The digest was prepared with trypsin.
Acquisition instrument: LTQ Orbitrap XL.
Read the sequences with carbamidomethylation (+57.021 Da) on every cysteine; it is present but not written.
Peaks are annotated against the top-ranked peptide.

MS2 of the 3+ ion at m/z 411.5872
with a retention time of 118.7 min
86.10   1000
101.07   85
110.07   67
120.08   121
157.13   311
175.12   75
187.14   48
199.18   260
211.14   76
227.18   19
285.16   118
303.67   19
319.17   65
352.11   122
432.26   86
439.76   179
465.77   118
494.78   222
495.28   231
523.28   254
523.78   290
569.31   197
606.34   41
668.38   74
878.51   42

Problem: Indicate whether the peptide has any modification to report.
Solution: No reportable modification.

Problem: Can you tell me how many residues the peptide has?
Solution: Residues: 11.

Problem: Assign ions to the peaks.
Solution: y1 +R = 175.12, y3 +SG = 319.17, y4 +I = 432.26, y5 +H = 569.31, y5++ = 285.16, y6 +V = 668.38, y8 +PL = 878.51, y8++ = 439.76, b2 +LL = 227.18, y9-H2O++ = 494.78, y9-NH3++ = 495.28, a2 = 199.18, int PL = 211.14, immonium L/I = 86.10, immonium Q = 101.07, immonium H = 110.07

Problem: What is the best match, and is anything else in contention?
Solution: LLQPLVHISGR, probability 99%

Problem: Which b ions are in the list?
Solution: b2.

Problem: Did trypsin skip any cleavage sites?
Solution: Zero.

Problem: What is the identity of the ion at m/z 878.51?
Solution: That peak, m/z 878.51, is y8: the last 8 residues (PLVHISGR), charge 1+.

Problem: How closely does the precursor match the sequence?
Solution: The calculated value is m/z 411.5873, and the resulting error is -0.3 ppm.